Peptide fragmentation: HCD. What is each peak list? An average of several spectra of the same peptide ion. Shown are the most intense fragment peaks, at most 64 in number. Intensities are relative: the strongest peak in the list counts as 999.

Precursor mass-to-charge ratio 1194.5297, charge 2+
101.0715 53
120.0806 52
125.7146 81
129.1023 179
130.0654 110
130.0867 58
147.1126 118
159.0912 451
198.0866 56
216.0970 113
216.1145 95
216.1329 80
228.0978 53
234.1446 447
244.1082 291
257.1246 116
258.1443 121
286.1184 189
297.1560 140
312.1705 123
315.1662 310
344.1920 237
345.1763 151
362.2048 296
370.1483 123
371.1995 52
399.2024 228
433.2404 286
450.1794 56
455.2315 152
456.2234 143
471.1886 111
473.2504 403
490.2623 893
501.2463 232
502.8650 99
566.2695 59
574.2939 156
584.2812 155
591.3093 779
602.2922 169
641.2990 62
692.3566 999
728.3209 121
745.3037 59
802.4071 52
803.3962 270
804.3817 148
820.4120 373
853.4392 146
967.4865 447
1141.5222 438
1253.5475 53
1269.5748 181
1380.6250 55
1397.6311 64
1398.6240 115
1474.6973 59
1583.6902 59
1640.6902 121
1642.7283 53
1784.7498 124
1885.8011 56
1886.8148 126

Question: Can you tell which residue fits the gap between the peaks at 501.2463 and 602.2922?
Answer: With a residue mass of 101.0477, threonine (T) matches the gap of 101.0459.

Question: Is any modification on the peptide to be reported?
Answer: Yes. On the peptide: oxidation on Q13 and carbamidomethylation on C14.

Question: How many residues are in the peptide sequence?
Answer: The peptide has 23 residues.

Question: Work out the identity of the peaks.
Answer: y(7) = 692.3566, y(5) = 490.2623, y(6) = 591.3093, Imm-W = 159.0912, y(2) = 234.1446, y(9) = 967.4865, a(5) = 473.2504, y(8) = 820.4120, b(4) = 315.1662, y(3) = 362.2048, internal-GW = 244.1082, y(4) = 433.2404, y(3)-H2O = 344.1920, b(5) = 501.2463, y(1)-H2O = 129.1023, b(6) = 602.2922, a(6) = 574.2939, b(6)-H2O = 584.2812, y(3)-NH3 = 345.1763, b(4)-H2O = 297.1560, b(3) = 258.1443, y(1) = 147.1126, internal-GAQ = 257.1246, internal-QS = 216.0970, internal-GW-CO = 216.1145, y(2)-H2O = 216.1329, b(7)-H2O = 641.2990, y(1)-NH3 = 130.0867, internal-QS-H2O = 198.0866, y(15) = 1642.7283, y(11)-H2O = 1253.5475, Imm-Q = 101.0715, Imm-F = 120.0806, y(8)-H2O = 802.4071

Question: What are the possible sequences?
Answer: SGIGWTGSGGEQQ(ox)C(cam)FQTTGAQSK, near certain

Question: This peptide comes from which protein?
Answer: Maltoporin (lamB, P02943), residues 34 to 56.